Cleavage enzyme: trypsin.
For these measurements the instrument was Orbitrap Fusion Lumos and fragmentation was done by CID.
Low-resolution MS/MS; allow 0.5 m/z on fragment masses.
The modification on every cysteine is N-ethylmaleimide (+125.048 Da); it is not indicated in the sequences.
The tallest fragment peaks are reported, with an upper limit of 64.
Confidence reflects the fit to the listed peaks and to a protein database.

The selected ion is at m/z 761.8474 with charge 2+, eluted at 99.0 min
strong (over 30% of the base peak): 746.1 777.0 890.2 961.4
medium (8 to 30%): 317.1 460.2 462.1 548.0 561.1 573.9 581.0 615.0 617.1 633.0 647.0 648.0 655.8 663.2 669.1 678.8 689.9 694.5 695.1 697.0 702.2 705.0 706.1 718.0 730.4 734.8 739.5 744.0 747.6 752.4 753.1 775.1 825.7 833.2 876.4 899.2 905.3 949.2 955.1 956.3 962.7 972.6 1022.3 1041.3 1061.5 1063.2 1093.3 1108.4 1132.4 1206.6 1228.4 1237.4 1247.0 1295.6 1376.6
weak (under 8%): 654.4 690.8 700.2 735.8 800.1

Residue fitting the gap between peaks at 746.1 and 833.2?
The observed gap, 87.1, agrees with the residue mass of serine (S), 87.0.

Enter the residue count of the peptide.
It contains 12 residues.

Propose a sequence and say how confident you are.
GCEFALSEVWEK 99%

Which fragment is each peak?
y3 462.1
y4 561.1
b5-18 615.0
b5 633.0
b6 746.1
y6 777.0
b7 833.2
y7 890.2
y8 961.4
b9 1061.5
y9 1108.4
y10 1237.4
b11 1376.6

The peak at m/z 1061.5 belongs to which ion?
m/z 1061.5 is identified as b9, representing the first 9 residues (GCEFALSEV), charge 1+.